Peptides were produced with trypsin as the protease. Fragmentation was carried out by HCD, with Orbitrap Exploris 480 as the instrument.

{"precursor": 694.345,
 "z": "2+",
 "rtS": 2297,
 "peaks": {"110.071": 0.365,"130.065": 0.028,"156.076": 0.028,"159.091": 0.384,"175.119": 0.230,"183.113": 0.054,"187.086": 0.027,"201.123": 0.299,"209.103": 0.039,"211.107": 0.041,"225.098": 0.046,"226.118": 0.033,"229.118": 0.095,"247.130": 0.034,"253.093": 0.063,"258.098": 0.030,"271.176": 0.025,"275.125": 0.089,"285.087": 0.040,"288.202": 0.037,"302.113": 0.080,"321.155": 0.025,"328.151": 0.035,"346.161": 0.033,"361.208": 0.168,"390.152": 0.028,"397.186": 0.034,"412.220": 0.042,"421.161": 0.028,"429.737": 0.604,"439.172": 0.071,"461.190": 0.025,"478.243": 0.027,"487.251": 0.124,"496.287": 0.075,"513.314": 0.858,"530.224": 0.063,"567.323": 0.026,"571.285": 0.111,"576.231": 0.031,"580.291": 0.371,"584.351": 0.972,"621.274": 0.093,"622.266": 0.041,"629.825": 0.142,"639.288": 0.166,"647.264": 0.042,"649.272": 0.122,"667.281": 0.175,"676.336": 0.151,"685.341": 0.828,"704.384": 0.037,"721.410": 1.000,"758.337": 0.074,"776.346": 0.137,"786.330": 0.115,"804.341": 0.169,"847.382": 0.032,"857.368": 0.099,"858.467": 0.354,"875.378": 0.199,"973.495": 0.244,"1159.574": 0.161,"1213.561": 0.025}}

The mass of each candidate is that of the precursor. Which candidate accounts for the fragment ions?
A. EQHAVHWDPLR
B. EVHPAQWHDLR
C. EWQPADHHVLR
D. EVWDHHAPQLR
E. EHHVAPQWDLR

D - EVWDHHAPQLR.

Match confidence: 99%
Marked peaks:
immonium H	110.071
immonium W	159.091
y1+	175.119
a2+	201.123
int. HA	209.103
b2-H2O+	211.107
int. DH-CO	225.098
int. PQ	226.118
b2+	229.118
int. HH-CO	247.130
int. DH	253.093
y2-NH3+	271.176
int. HH	275.125
y2+	288.202
int. WD	302.113
int. HHA	346.161
y6++	361.208
int. DHH	390.152
b3-H2O+	397.186
y7++	429.737
int. WDH	439.172
int. DHHA	461.190
y8-H2O++	478.243
y8++	487.251
y4-NH3+	496.287
y4+	513.314
b4+	530.224
y5-NH3+	567.323
y9-H2O++	571.285
int. WDHH	576.231
y9++	580.291
y5+	584.351
y10++	629.825
a5+	639.288
b5-H2O+	649.272
b5+	667.281
p-H2O++	685.341
y6-NH3+	704.384
y6+	721.410
a6+	776.346
b6-H2O+	786.330
b6+	804.341
a7+	847.382
b7-H2O+	857.368
y7+	858.467
b7+	875.378
y8+	973.495
y9+	1159.574